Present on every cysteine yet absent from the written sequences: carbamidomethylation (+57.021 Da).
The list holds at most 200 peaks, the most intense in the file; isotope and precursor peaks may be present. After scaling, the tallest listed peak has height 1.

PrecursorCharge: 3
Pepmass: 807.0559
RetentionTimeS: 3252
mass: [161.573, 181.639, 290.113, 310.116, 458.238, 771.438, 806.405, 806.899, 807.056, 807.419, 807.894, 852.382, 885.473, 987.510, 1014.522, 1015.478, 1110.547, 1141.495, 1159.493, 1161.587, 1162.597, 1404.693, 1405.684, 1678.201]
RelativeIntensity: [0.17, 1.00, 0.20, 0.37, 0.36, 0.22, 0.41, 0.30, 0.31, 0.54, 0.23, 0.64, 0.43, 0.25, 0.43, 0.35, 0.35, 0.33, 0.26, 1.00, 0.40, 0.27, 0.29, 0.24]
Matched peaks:
- b3, 310.116
- y4, 458.238
- y7, 771.438
- p 3+, 807.056
- b9, 852.382
- y8, 885.473
- y9, 1014.522
- b12-H2O, 1141.495
- b12, 1159.493
- y10, 1161.587
- y10 iso1, 1162.597
- y13, 1404.693
- y13 iso1, 1405.684
Interpretation: GDHISGGDIYGSVFENSLISSHK
Estimated probability: 90%
Mods: none | Monoisotopic mass: 2418.1452 Da | Precursor error: +0.3 ppm | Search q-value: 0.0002 | Source protein: V-type proton ATPase catalytic subunit A (VMA1, P17255) | Position in protein: 150-172 | Protein's organism: Saccharomyces cerevisiae

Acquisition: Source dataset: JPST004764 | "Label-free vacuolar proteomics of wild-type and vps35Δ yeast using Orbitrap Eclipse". organism=Saccharomyces cerevisiae. Experimental condition: strain: BY4741; material: isolated vacuoles; genotype: vps35 deletion; time: stationary phase. Proteins were cut into peptides with trypsin. Instrument used: Orbitrap Eclipse. Fragmentation used: HCD.